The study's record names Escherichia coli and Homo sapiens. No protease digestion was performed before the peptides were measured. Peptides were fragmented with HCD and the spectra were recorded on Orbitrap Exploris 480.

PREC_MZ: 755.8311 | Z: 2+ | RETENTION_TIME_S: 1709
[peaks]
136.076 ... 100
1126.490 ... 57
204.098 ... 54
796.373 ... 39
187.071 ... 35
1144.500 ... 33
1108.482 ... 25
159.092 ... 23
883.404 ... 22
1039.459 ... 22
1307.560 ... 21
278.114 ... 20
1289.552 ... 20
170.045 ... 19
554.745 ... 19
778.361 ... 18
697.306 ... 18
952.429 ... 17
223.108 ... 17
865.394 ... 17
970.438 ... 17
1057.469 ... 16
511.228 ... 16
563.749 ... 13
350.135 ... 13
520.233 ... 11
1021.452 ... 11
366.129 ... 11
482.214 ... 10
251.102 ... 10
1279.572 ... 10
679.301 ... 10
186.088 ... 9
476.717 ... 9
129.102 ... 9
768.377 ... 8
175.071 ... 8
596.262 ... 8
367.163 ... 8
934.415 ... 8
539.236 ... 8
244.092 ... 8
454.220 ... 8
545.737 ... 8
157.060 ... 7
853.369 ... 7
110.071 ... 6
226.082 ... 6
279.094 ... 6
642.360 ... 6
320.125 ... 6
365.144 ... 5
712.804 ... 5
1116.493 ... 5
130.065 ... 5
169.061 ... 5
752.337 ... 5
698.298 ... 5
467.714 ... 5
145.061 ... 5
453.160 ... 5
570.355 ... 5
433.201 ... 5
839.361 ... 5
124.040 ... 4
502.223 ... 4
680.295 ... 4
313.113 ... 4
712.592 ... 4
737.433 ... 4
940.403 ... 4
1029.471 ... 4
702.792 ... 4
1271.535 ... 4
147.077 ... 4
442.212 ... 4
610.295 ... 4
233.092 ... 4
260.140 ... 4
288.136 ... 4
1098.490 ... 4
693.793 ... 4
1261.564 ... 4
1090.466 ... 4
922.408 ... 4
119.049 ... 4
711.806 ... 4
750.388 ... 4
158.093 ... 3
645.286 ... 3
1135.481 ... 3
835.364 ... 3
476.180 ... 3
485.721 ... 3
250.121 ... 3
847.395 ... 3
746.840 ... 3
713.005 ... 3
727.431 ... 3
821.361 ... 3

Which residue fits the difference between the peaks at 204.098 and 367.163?
Gap of 163.065 observed, consistent with residue mass 163.063 for tyrosine (Y).

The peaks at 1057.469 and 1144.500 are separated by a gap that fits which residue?
Gap 87.031: serine (S), residue mass 87.032.

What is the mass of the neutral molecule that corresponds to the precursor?
The neutral mass is 1509.648 Da, from (m/z − 1.00728) × 2.

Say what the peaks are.
110.071	immonium H
136.076	immonium Y
147.077	internal SS-28
157.060	internal SS-18
159.092	immonium W
175.071	internal SS
186.088	y2-18
187.071	y2-17
204.098	y2
223.108	internal SY-28
233.092	internal SY-18
250.121	internal YN-28
251.102	internal SY
260.140	a2
278.114	internal YN
288.136	b2
350.135	y3-17
365.144	internal SYN
367.163	y3
433.201	b9-18(2+)
454.220	a4
476.717	b10-18(2+)
482.214	b4
485.721	b10(2+)
520.233	b11-18(2+)
539.236	b5
563.749	b12-18(2+)
596.262	b6
645.286	b13-18(2+)
679.301	b7-18
697.306	b7
702.792	b14-17(2+)
768.377	a8
778.361	b8-18
796.373	b8
865.394	b9-18
883.404	b9
952.429	b10-18
970.438	b10
1029.471	a11
1039.459	b11-18
1057.469	b11
1126.490	b12-18
1144.500	b12
1279.572	a13
1289.552	b13-18
1307.560	b13

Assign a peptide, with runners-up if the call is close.
WTGHGGTVSSSSYNA (prob. 95%)

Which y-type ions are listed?
y2 and y3.

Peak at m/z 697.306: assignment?
The ion at m/z 697.306 is b7, corresponding to the first 7 residues (WTGHGGT), charge 1+.

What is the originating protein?
6-phosphogluconate dehydrogenase, decarboxylating (PGD, P52209, Homo sapiens), residues 469 to 483.

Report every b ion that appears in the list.
b2, b4, b5, b6, b7, b8, b9, b10, b11, b12 and b13.